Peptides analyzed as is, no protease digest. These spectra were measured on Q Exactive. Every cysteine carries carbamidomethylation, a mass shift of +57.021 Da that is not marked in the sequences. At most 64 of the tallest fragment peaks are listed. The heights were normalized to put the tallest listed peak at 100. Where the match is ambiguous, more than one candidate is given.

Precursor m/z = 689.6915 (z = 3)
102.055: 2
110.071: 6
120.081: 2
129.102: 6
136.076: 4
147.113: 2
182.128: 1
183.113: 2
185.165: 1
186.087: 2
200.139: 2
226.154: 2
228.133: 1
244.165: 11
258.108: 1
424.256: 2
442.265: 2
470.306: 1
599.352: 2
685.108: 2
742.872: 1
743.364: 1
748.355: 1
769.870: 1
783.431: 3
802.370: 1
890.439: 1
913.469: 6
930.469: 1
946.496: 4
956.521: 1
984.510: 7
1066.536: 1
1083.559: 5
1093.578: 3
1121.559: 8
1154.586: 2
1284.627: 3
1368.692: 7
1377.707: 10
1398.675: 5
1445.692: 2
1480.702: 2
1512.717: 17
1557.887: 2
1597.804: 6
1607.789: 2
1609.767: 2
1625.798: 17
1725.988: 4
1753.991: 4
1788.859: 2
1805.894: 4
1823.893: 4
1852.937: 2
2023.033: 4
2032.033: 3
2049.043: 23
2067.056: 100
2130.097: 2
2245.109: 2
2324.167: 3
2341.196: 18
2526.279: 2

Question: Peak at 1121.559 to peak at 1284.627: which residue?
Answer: The two peaks differ by 163.068; this matches tyrosine (Y), residue mass 163.063.

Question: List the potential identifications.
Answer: RSLLEGQEAHYNNLPTPK
ID confidence: confident

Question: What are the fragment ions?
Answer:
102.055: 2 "immonium E"
110.071: 6 "immonium H"
120.081: 2 "n/a"
129.102: 6 "y1-18"
136.076: 4 "immonium Y"
147.113: 2 "y1"
182.128: 1 "n/a"
183.113: 2 "n/a"
185.165: 1 "n/a"
186.087: 2 "n/a"
200.139: 2 "n/a"
226.154: 2 "y2-18"
228.133: 1 "n/a"
244.165: 11 "y2"
258.108: 1 "n/a"
424.256: 2 "y4-18"
442.265: 2 "y4"
470.306: 1 "b4"
599.352: 2 "b5"
685.108: 2 "n/a"
742.872: 1 "n/a"
743.364: 1 "n/a"
748.355: 1 "b13-17^2"
769.870: 1 "n/a"
783.431: 3 "y7"
802.370: 1 "n/a"
890.439: 1 "n/a"
913.469: 6 "b8"
930.469: 1 "n/a"
946.496: 4 "y8"
956.521: 1 "n/a"
984.510: 7 "b9"
1066.536: 1 "y9-17"
1083.559: 5 "y9"
1093.578: 3 "a10"
1121.559: 8 "b10"
1154.586: 2 "y10"
1284.627: 3 "b11"
1368.692: 7 "n/a"
1377.707: 10 "n/a"
1398.675: 5 "b12"
1445.692: 2 "n/a"
1480.702: 2 "n/a"
1512.717: 17 "b13"
1557.887: 2 "n/a"
1597.804: 6 "a14"
1607.789: 2 "b14-18"
1609.767: 2 "n/a"
1625.798: 17 "b14"
1725.988: 4 "n/a"
1753.991: 4 "n/a"
1788.859: 2 "n/a"
1805.894: 4 "b16-18"
1823.893: 4 "b16"
1852.937: 2 "n/a"
2023.033: 4 "n/a"
2032.033: 3 "n/a"
2049.043: 23 "n/a"
2067.056: 100 "precursor"
2130.097: 2 "n/a"
2245.109: 2 "n/a"
2324.167: 3 "n/a"
2341.196: 18 "n/a"
2526.279: 2 "n/a"

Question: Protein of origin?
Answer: Keratin, type I cytoskeletal 19 (Krt19, P19001), residues 384 to 401.

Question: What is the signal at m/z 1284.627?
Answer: The peak at m/z 1284.627 is assigned to b11, which represents the first 11 residues (RSLLEGQEAHY), charge 1+.

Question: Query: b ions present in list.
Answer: b4, b5, b8, b9, b10, b11, b12, b13, b14 and b16.

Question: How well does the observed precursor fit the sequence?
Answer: Since the calculated m/z is 689.6921, the error works out to -0.9 ppm.